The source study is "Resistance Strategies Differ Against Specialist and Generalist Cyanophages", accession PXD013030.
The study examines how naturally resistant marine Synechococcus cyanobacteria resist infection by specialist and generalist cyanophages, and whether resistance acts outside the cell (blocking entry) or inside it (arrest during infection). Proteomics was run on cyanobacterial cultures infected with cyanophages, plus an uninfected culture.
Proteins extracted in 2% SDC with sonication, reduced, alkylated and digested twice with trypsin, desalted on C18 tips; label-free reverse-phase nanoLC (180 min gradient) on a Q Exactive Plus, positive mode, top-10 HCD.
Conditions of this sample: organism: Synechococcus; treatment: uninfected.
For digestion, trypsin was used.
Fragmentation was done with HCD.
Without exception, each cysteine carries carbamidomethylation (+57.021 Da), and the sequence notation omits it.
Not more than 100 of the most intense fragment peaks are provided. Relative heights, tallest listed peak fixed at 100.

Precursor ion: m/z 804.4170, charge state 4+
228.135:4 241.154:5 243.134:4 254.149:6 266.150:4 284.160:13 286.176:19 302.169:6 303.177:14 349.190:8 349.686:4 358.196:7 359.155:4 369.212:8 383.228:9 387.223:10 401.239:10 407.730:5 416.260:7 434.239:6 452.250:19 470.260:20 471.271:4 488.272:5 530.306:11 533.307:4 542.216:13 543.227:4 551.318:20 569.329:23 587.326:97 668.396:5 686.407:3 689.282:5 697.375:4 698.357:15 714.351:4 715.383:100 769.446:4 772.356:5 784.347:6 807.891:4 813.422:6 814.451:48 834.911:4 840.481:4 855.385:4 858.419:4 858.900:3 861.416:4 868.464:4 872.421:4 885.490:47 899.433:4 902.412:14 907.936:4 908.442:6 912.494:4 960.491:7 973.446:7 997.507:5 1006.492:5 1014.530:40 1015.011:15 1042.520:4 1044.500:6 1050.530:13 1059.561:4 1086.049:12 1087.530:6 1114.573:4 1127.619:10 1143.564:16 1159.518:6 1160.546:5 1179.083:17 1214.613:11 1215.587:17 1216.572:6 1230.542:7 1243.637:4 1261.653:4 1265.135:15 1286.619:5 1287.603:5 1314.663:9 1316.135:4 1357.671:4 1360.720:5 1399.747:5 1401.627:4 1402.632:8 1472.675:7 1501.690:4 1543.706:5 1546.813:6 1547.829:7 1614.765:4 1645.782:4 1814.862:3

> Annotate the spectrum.
internal-VQ = 228.135, internal-LE = 243.134, internal-VTT-H2O = 284.160, b3 = 286.176, internal-VTT = 302.169, y2 = 303.177, y6-NH3 2+ = 349.686, y6 2+ = 358.196, internal-TAAD = 359.155, b4-H2O = 369.212, b4 = 387.223, internal-VVTT = 401.239, y7 2+ = 407.730, y3 = 416.260, b5-H2O = 470.260, b5 = 488.272, y4 = 530.306, internal-PSQND = 542.216, b6-H2O = 569.329, y5 = 587.326, b7-H2O = 668.396, b7 = 686.407, y6-NH3 = 698.357, y6 = 715.383, b8-H2O = 769.446, y7 = 814.451, y15 2+ = 834.911, b9-H2O = 840.481, y8-NH3 = 868.464, y8 = 885.490, y16 2+ = 908.442, y9-NH3 = 997.507, y18-NH3 2+ = 1006.492, y9 = 1014.530, y18 2+ = 1015.011, y19 2+ = 1050.530, y20 2+ = 1086.049, y10 = 1127.619, y21 2+ = 1143.564, y22 2+ = 1179.083, y23 2+ = 1214.613, b14 = 1243.637, y24 2+ = 1265.135, b26 2+ = 1314.663, b15 = 1399.747, b16 = 1546.813, b16 isotope = 1547.829

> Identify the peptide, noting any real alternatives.
SVVTTVVTAADAAGRFPSQNDLEAVQGNIQR
Confidence in the match: 99%

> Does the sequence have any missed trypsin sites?
1 found, after R15.

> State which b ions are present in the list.
b3, b4, b5, b7, b14, b15, b16 and b26.

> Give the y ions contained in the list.
y2, y3, y4, y5, y6, y7, y8, y9, y10, y15, y16, y18, y19, y20, y21, y22, y23 and y24.

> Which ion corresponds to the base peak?
m/z 715.383 is labelled y6, which refers to the last 6 residues (QGNIQR), charge 1+.